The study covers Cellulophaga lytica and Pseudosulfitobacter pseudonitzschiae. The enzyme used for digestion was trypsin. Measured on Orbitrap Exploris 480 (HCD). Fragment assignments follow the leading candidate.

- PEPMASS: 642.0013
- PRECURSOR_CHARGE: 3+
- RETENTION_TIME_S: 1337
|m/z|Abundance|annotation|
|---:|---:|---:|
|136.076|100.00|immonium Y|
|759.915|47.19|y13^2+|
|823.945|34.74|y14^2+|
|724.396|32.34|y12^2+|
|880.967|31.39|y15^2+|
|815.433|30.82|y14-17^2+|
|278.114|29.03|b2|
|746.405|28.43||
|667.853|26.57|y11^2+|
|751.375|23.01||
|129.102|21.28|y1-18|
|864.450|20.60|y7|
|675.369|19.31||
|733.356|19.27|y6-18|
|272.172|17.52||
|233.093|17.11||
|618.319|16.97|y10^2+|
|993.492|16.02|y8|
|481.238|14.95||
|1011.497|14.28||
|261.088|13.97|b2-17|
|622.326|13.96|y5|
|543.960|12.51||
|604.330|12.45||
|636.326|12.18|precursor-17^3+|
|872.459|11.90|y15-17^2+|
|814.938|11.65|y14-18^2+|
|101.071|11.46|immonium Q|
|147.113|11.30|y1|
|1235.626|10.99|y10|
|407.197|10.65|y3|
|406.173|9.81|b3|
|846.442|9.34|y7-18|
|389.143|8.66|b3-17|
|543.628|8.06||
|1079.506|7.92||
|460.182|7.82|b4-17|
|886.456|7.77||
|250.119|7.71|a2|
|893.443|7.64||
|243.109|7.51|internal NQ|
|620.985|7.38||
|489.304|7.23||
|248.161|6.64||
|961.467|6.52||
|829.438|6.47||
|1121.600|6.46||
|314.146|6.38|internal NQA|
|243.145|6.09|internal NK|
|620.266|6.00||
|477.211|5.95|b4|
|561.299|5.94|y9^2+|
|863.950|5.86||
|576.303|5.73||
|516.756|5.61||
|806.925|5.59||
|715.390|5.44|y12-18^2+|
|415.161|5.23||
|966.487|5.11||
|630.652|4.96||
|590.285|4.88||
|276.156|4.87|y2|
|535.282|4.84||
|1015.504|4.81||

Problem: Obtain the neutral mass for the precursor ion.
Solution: Mass (neutral) 1922.982 Da, computed as (m/z − 1.00728) × 3.

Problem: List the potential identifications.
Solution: YNQALVNKELESKMEK
Confidence: confident
Close rivals: n/a